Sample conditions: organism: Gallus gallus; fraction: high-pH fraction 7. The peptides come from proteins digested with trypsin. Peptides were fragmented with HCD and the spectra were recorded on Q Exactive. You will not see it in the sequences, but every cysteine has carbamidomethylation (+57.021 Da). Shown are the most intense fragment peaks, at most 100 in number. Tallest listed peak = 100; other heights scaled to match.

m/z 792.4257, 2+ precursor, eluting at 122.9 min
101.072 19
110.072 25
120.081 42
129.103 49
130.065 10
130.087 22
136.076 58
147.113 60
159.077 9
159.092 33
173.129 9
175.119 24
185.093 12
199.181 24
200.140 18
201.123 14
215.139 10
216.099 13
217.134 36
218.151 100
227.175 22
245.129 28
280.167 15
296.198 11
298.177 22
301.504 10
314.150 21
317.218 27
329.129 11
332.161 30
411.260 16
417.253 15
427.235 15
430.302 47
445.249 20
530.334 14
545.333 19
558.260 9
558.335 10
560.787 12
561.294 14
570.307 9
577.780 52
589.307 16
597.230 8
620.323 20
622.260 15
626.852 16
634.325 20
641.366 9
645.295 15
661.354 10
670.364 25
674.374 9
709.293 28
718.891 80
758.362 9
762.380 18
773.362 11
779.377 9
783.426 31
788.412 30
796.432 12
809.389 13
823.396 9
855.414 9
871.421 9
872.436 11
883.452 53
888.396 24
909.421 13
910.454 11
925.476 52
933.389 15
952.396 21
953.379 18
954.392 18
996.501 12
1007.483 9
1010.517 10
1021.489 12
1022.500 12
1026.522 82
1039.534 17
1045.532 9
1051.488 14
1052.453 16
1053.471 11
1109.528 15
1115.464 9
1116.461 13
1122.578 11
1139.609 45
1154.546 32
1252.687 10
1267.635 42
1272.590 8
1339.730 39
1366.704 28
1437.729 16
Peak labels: 147.113 y1; 218.151 y2; 317.218 y3; 430.302 y4; 545.333 y5; 674.374 y6; 788.412 y7; 925.476 y8; 1026.522 y9; 1139.609 y10; 570.307 y10^2; 1252.687 y11; 626.852 y11^2; 1339.730 y12; 670.364 y12^2; 718.891 y13^2; 245.129 b2; 332.161 b3; 445.249 b4; 558.335 b5; 796.432 b7; 1039.534 b9; 1154.546 b10; 577.780 b10^2; 1267.635 b11; 634.325 b11^2; 1366.704 b12; 1437.729 b13; 129.103 y1-H2O; 130.087 y1-NH3; 200.140 y2-H2O; 201.123 y2-NH3; 1122.578 y10-NH3; 561.294 y10-H2O^2; 661.354 y12-H2O^2; 314.150 b3-H2O; 427.235 b4-H2O; 641.366 b6-H2O; 1022.500 b9-NH3; 217.134 a2; 417.253 a4; 530.334 a5; 783.426 p-H2O^2; 185.093 internal PS; 199.181 internal LL-CO; 215.139 internal LT; 227.175 internal LL; 280.167 internal PSL-H2O; 298.177 internal PSL; 411.260 internal PSLL; 110.072 immonium H; 120.081 immonium F
Putative peptide: FPSLLTHNEN[Deamidated]LVAK - 99%
Chemical formula: C72H114N18O22
Monoisotopic mass: 1582.8355 Da
Error: +0.8 ppm
Explained intensity: 66%
Bonds covered: 13 of 13
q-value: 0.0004